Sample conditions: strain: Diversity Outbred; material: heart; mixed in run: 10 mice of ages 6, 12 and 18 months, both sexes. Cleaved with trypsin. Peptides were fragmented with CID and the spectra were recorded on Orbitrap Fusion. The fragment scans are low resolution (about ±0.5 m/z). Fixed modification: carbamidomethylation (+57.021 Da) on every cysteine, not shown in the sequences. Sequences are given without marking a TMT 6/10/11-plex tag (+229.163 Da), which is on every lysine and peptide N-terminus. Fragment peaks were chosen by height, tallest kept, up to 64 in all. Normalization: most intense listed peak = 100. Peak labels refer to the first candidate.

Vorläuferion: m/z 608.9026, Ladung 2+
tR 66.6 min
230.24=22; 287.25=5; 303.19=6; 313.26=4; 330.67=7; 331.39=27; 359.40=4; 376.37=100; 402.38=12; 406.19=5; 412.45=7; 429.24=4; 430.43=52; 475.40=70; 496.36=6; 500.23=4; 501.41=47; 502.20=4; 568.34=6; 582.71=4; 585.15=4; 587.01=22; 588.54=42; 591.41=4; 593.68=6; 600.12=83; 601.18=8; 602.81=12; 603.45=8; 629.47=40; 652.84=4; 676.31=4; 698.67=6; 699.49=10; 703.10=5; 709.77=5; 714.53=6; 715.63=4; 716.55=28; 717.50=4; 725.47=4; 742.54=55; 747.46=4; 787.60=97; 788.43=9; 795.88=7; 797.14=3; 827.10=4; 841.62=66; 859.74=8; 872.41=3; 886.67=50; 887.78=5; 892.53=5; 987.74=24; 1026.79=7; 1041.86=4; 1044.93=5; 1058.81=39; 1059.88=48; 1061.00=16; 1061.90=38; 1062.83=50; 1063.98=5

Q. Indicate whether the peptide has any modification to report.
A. No, there is none to report.

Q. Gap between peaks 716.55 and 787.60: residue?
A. The separation is 71.05, consistent with alanine (A) at residue mass 71.04.

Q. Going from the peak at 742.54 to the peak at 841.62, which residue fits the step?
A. The gap equals 99.08 and corresponds to valine (V), which has a residue mass of 99.07.

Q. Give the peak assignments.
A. 376.37 y1 +K; 475.40 y2 +V; 588.54 y3 +L; 716.55 y4 +Q; 787.60 y5 +A; 886.67 y6 +V; 331.39 b1 +T; 430.43 b2 +V; 501.41 b3 +A; 629.47 b4 +Q; 742.54 b5 +L; 841.62 b6 +V; 699.49 y4-NH3; 412.45 b2-H2O; 725.47 b5-NH3; 402.38 a2; 714.53 a5; 600.12 p-H2O 2+; 717.50 y4 isotope; 788.43 y5 isotope; 887.78 y6 isotope

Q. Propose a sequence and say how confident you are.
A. TVAQLVK
Certainty: confident

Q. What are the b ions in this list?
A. b1, b2, b3, b4, b5 and b6.

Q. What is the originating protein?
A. ATP synthase F(1) complex subunit alpha, mitochondrial (Atp5f1a, Q03265), residues 255 to 261.